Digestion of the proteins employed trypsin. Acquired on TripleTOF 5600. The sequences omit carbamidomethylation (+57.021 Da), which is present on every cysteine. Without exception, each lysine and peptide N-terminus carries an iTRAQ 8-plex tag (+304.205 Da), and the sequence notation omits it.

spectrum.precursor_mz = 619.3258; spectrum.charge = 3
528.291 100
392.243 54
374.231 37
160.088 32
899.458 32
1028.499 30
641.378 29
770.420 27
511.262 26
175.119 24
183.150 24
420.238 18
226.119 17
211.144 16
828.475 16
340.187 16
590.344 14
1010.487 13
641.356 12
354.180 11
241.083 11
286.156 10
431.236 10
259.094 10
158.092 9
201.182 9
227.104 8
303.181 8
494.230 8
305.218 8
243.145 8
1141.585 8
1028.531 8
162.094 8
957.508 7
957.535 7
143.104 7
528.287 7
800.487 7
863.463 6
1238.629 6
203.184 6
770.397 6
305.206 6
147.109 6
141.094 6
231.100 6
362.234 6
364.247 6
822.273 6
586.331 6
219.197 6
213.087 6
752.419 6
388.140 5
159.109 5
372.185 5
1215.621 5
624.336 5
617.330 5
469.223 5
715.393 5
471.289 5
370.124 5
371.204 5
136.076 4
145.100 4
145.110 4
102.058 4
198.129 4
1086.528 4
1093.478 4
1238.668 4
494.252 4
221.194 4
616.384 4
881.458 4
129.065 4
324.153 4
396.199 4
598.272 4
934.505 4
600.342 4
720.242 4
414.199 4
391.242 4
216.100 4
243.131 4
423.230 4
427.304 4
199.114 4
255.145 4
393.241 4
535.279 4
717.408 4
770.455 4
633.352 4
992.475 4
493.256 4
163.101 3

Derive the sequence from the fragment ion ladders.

Precursor (3+) at m/z 619.3258: neutral mass 1854.956 Da.

y series, reading in from the C-terminus, initial value water plus a proton (19.018):
y1 175.119: +156.101 = R
y2 303.181: +128.062 = Q
y3 431.236: +128.055 = Q
y4 528.287: +97.051 = P
y5 641.378: +113.091 = L/I
y6 770.420: +129.042 = E
y7 899.458: +129.038 = E
y8 1028.499: +129.041 = E
y9 1141.585: +113.086 = L/I
y10 1238.629: +97.044 = P
From the last y ion to the whole peptide (MH+): 617.33 = residues not identified by this step

The b series is read from the N-terminus and starts from a proton (1.007):
b1 392.243: +391.236 = S with the terminal +304.21
b ion 715.393: +323.150 = tentatively H + W, order unknown
b ion 828.475: +113.082 = L/I
b ion 957.508: +129.033 = E

b 392.243 plus y 1238.629 differs from the neutral mass plus two protons by 226.10 = tentatively E + P, order unknown

From these steps alone: S[226.10]PLEEELPQQR. L stands for leucine or isoleucine, which have the same mass.

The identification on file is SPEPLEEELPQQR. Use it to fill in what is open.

226.10 Da is PE, whose residues add up to 226.095.
Calculated mass 1854.963 Da; observed 1854.956 Da.

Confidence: 99%
Fragment assignments: 158.092 is y1-NH3, 175.119 is y1, 286.156 is y2-NH3, 303.181 is y2, 324.153 is internal-PEP, 340.187 is internal-EPL, 354.180 is internal-PQQ, 364.247 is a1, 392.243 is b1, 431.236 is y3, 471.289 is b2-H2O, 511.262 is y4-NH3, 528.287 is y4, 590.344 is a3, 598.272 is internal-PLEEE, 624.336 is y5-NH3, 641.378 is y5, 715.393 is b4, 752.419 is y6-H2O, 770.420 is y6, 800.487 is a5, 828.475 is b5, 881.458 is y7-H2O, 899.458 is y7, 957.508 is b6, 1010.487 is y8-H2O, 1028.499 is y8, 1141.585 is y9, 1215.621 is b8, 1238.629 is y10